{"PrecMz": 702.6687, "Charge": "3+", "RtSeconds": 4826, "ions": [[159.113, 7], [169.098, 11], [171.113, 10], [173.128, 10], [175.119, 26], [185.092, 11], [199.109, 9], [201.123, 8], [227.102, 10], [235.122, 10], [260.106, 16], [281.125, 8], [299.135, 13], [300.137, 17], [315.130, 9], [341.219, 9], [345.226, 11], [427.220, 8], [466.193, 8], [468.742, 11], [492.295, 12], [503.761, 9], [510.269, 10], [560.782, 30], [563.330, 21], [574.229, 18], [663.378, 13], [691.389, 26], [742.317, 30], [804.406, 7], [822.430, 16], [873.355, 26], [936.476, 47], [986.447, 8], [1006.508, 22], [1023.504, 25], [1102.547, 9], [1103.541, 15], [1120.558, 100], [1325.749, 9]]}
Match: MQQGEPAMLPSNMQAFGIR (confidence 99%)
Modifications: none
Chemical formula: C89H144N26O27S3
Monoisotopic mass: 2104.9856 Da
Precursor error: -0.6 ppm
Explained intensity: 81%
Bonds covered: 13 of 18
Protein's organism: Myxococcus xanthus
Residues the ladder does not order: M1-Q2, Q3-E5, P6-A7, G17-I18
Peak annotations: 1120.56 (y10), 936.48 (y8), 560.78 (y10^2), 742.32 (b7), 691.39 (y6), 873.36 (b8), 175.12 (y1), 1023.50 (y9), 563.33 (y5), 574.23 (b5), 300.14 (internal PAM), 260.11 (b2), 822.43 (y7), 1103.54 (y10-17), 299.14 (internal PSN), 492.30 (y4), 185.09 (internal PS), 169.10 (internal PA), 345.23 (y3), 468.74 (y8^2), 171.11 (internal GI), 227.10 (internal EP), 199.11 (internal EP-28), 315.13 (internal QGE), 1102.55 (y10-18), 281.13 (internal PSN-18), 986.45 (b9)

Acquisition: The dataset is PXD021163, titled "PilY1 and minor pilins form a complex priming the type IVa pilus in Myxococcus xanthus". In terms of species, the sample is from Myxococcus xanthus DK 1622. Peptides were generated by digestion with trypsin. Acquisition was done on Q Exactive.